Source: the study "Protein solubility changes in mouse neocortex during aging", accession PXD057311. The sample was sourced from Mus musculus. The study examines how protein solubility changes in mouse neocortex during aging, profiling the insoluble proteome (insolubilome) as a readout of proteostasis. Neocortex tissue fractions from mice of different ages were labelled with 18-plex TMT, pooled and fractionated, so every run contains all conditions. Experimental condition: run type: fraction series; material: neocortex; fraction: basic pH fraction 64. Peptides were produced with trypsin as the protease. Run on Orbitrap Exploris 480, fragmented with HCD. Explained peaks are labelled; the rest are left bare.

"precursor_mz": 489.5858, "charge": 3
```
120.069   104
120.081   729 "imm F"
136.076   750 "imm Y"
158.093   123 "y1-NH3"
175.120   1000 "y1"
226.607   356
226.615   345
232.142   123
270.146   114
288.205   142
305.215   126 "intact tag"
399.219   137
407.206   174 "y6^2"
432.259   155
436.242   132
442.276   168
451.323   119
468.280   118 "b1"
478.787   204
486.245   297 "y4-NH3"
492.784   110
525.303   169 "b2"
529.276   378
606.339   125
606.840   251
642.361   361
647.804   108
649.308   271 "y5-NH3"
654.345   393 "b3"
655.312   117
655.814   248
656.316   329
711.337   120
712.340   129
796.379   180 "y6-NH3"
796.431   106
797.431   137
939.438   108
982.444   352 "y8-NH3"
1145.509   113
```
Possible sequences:
  [TMTpro]-YGEFYGRDR [very strong, 98%]
Mods: a TMTpro tag on the N-terminus; Explained intensity: 49%; Protein match: Ryanodine receptor 2 (Ryr2, E9Q401); Protein positions: 4656-4664; Neutral mass: 1465.736 Da